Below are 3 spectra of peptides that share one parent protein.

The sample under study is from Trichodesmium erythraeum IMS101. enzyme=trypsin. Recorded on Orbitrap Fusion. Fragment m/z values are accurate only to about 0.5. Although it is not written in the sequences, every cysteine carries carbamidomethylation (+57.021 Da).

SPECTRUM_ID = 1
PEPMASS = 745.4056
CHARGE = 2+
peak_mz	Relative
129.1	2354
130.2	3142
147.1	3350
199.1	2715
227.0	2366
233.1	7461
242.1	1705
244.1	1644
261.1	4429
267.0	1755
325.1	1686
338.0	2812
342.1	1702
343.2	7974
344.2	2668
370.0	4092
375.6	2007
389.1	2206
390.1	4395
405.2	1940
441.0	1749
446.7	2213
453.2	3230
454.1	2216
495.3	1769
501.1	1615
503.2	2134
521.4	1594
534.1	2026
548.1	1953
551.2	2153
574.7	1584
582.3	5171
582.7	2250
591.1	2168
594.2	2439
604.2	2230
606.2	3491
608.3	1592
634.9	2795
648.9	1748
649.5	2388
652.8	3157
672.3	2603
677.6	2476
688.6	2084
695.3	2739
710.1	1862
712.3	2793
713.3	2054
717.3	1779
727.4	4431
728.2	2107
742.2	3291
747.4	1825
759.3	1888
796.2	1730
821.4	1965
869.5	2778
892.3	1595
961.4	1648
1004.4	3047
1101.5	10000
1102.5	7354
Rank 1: FLQPEYLQQPVK (near certain, 99%)
What each peak is: 1101.5 (y9) | 343.2 (y3) | 233.1 (a2) | 1102.5 (y9 13C) | 582.3 (y5-NH3) | 261.1 (b2) | 147.1 (y1) | 453.2 (y4-H2O) | 1004.4 (y8) | 712.3 (y6) | 129.1 (y1-H2O) | 389.1 (b3) | 551.2 (y9 2+) | 325.1 (y3-H2O)

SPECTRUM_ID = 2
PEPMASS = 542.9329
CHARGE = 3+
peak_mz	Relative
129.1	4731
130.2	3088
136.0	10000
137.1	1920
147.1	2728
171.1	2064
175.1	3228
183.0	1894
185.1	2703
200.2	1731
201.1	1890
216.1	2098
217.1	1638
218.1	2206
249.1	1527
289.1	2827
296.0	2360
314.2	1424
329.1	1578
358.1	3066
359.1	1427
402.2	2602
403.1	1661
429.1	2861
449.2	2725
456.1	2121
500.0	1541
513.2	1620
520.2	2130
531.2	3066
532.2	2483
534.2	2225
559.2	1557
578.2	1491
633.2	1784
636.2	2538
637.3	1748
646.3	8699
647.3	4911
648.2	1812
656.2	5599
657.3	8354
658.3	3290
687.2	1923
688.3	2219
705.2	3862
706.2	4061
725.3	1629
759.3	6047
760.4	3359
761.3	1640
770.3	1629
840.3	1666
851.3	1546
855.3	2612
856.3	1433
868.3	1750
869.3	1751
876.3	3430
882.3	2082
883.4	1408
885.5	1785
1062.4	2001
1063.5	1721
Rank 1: SKDGTSEYLDELAAK (near certain, 99%)
What each peak is: 136.0 (imm(Y)) | 646.3 (y6) | 759.3 (y7) | 129.1 (y1-H2O) | 706.2 (y13 2+) | 705.2 (b7 or b13 2+) | 760.4 (y7 13C) | 531.2 (y5) | 289.1 (y3) | 147.1 (y1) | 402.2 (y4) | 218.1 (y2) | 216.1 (b2) | 687.2 (b7-H2O) | 868.3 (b8) | 770.3 (y14 2+) | 513.2 (y5-H2O) | 559.2 (b6-NH3)

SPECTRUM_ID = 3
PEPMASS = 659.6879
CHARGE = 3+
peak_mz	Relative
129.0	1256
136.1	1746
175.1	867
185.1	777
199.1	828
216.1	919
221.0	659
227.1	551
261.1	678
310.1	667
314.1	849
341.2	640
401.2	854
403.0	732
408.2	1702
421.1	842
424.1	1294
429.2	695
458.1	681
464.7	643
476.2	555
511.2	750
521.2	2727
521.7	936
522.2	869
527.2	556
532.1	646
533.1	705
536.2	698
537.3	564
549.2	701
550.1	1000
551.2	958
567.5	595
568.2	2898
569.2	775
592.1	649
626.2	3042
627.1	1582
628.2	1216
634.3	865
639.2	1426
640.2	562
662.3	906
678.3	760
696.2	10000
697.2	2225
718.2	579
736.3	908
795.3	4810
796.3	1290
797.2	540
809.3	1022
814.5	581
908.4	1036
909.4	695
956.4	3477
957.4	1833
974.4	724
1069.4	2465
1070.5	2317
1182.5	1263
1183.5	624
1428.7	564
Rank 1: YGISKPYFLLVGAGSNYK (near certain, 99%)
What each peak is: 696.2 (y7) | 795.3 (y8) | 956.4 (b8) | 568.2 (y5) | 521.2 (a5) | 1069.4 (b9) | 697.2 (y7 13C) | 957.4 (b8 13C) | 639.2 (y6) | 424.1 (y3) | 796.3 (y8 13C) | 1182.5 (b10) | 129.0 (y1-H2O) | 908.4 (y9) | 809.3 (b7) | 550.1 (y5-H2O) | 421.1 (b4) | 569.2 (y5 13C) | 678.3 (y7-H2O) | 403.0 (b4-H2O) | 549.2 (b5) | 909.4 (y9 13C) | 310.1 (y2) | 221.0 (b2) | 532.1 (b5-NH3) | 1183.5 (b10 13C) | 1428.7 (y13) | 640.2 (y6 13C)

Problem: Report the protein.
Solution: Glycosyl transferase, group 1 (Tery_2168, Q113C3).